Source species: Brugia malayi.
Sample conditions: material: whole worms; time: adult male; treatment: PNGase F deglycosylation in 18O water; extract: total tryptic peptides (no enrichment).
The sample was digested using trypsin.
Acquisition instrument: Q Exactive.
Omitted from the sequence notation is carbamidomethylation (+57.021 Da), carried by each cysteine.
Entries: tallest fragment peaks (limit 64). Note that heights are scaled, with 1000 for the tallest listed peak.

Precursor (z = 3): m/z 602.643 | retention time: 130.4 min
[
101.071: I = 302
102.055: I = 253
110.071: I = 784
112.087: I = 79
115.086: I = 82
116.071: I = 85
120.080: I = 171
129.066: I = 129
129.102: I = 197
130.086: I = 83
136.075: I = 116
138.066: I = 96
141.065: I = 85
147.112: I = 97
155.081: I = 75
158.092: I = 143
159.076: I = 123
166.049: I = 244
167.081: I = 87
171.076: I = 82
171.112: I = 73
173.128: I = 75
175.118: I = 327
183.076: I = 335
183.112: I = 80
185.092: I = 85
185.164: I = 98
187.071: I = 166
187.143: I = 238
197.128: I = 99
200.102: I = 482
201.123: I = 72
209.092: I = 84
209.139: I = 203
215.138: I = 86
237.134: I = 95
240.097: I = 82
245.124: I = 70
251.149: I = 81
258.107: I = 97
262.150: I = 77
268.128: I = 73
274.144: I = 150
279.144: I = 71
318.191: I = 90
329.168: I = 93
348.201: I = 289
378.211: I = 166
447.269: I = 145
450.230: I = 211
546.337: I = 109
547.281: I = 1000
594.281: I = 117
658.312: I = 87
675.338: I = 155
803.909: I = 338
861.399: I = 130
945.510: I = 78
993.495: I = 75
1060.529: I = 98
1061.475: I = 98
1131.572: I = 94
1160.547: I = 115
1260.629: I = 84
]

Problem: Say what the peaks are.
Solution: 547.28: y5; 110.07: immonium H; 200.10: b2; 803.91: y15 2+; 183.08: b2-NH3; 175.12: y1; 101.07: immonium Q; 348.20: internal-PLH; 102.06: immonium E; 450.23: y4; 209.14: internal-HV-CO; 187.07: internal-EG; 675.34: y6; 274.14: y5 2+; 447.27: internal-PLHV; 158.09: y1-NH3; 861.40: y8; 159.08: internal-EG-CO; 1160.55: y11; 546.34: internal-PLHVV; 1061.48: y10; 258.11: internal-EQ; 237.13: internal-HV; 1131.57: b11; 329.17: y6-H2O 2+; 658.31: y6-NH3; 167.08: internal-PS-H2O; 185.09: internal-PS; 240.10: internal-EQ-H2O; 251.15: internal-LH; 112.09: immonium R-NH3; 945.51: b9; 262.15: y2; 171.11: internal-VA; 279.14: b3-H2O; 245.12: y2-NH3

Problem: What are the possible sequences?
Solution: AQPLHVVAEGEQPSTSR
How sure: almost certain

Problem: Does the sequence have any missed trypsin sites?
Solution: Missed cleavages: none.

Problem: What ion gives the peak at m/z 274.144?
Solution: The peak at m/z 274.144 is assigned to y5 2+, which represents the last 5 residues (PSTSR), charge 2+.

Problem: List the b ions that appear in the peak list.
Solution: b2, b9 and b11.